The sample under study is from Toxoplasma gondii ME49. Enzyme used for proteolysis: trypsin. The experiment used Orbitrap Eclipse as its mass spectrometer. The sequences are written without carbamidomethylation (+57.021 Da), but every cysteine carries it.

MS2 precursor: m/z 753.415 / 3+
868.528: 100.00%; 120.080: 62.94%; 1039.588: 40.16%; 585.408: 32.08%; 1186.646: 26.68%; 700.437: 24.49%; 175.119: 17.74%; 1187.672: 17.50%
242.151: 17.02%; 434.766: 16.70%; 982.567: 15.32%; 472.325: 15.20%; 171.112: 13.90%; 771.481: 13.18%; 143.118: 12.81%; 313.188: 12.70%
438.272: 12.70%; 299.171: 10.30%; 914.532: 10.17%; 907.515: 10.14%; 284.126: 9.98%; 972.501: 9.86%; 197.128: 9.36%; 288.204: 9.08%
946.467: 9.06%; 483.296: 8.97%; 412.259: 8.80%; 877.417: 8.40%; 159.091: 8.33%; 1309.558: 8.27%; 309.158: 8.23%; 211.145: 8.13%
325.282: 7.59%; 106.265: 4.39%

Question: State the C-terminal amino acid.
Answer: It is arginine (R).

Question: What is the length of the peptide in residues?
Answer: 24 residues in total.

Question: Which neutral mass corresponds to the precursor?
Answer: M = (m/z − 1.00728) × 3 = 2257.223 Da.

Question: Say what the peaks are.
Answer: immonium F at 120.080, a2 at 143.118, b2 at 171.112, y1 at 175.119, b3 at 242.151, internal PAD at 284.126, y2 at 288.204, b4 at 299.171, internal AGLA at 313.188, b5 at 412.259, y8²⁺ at 434.766, y4 at 472.325, b6 at 483.296, y5 at 585.408, y6 at 700.437, y7 at 771.481, y8 at 868.528, y9 at 982.567, y10 at 1039.588, y11 at 1186.646

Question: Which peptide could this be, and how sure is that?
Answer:
1. AVAGLAAGGLGSFFGNPADLALIR, 0.99

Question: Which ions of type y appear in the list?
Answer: y1, y2, y4, y5, y6, y7, y8, y9, y10 and y11.